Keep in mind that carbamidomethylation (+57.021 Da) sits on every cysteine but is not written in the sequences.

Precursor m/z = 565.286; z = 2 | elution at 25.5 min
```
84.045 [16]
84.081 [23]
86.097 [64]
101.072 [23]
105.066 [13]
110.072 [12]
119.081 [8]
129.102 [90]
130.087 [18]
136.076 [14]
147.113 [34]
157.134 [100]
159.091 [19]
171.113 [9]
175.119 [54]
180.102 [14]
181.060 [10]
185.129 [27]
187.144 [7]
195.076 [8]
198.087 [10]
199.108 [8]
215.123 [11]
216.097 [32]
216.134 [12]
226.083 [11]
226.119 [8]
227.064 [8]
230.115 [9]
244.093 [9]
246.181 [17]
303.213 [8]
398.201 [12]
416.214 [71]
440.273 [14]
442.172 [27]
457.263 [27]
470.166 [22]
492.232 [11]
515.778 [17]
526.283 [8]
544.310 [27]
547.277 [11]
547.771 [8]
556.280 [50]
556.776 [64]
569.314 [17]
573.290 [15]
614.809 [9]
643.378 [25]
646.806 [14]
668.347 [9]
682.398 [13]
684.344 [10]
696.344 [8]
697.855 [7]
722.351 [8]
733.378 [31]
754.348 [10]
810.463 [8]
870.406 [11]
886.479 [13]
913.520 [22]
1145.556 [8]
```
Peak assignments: 147.113 y1 +K, 416.214 y4 +PGD, 544.310 y5 +K, 643.378 y6 +V, 886.479 y8 +GW, 244.093 b2 +QN[Deamidated], 492.232 b9^2, 129.102 y1-H2O, 130.087 y1-NH3, 398.201 y4-H2O, 226.083 b2-H2O, 227.064 b2-NH3, 470.166 b4-NH3, 696.344 b6-H2O, 101.072 a1, 216.097 a2, 556.280 p-H2O^2, 556.776 p-NH3^2, 84.045 Q-NH3 immonium, 84.081 K-NH3 immonium, 159.091 W immonium
Possible sequences:
* QN[Deamidated]GWVKPGDK, probability 98%
Elemental formula: C50H76N14O16; Share of listed intensity explained: 45%; Bonds covered: 5 of 9; Protein: Pyruvate kinase (Esi_0349_0012, D7FYR2); Residues: 471-480; Taxon: Ectocarpus siliculosus

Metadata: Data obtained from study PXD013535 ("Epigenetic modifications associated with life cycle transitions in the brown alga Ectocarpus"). Organism(s): Ectocarpus siliculosus. The sample: strain: Ec32; material: histones from isolated nuclei; extract: acid-extracted histones, SDS-PAGE gel band, protease digest. Digestion enzyme: trypsin. Instrument and fragmentation method: Q Exactive HF-X, HCD.